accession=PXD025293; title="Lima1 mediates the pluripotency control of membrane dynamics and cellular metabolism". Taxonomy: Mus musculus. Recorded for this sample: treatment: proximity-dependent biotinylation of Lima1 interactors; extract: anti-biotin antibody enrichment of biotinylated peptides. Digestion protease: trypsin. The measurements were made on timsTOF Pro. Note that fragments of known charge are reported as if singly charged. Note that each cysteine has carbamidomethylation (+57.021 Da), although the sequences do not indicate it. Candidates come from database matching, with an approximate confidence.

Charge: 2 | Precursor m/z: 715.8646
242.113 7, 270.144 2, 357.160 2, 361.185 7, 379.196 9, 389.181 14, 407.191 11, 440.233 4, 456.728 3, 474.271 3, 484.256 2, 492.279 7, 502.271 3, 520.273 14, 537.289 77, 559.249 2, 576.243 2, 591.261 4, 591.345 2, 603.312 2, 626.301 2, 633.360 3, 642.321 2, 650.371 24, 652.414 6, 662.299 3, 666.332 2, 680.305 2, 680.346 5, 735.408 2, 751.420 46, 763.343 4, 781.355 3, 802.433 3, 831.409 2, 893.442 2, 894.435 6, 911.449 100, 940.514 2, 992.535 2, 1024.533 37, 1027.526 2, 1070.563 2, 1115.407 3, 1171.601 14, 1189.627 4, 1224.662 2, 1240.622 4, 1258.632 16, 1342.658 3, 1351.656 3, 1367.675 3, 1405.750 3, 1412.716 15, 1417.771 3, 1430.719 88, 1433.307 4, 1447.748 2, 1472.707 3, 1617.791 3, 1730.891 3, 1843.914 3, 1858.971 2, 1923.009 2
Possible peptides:
1. ATSFICTLPAGHR - 99%
Modified residues: only the fixed ones | Formula: C62H99N19O18S | Monoisotopic mass: 1429.7136 Da | Backbone bonds with an ion: 9 of 12 | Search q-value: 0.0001 | Protein: Methionine--tRNA ligase, cytoplasmic (Mars1, Q68FL6) | Position in protein: 784-796 | Taxon: Mus musculus | Neutral mass: 1429.715 Da | Peptide ends: one end was not made by the enzyme | Order not shown by the fragments: A10-R13
Explained peaks: 242.11 -> b3-H2O, 379.20 -> a4, 389.18 -> b4-H2O, 407.19 -> b4, 440.23 -> y4, 492.28 -> a5, 520.27 -> b5, 537.29 -> y5, 650.37 -> y6, 662.30 -> b6-H2O, 680.31 -> b6, 680.35 -> y12++, 751.42 -> y7, 763.34 -> b7-H2O, 781.36 -> b7, 893.44 -> y8-H2O, 894.44 -> b8, 911.45 -> y8, 1024.53 -> y9, 1171.60 -> y10, 1240.62 -> y11-H2O, 1258.63 -> y11, 1342.66 -> y12-NH3, 1430.72 -> prec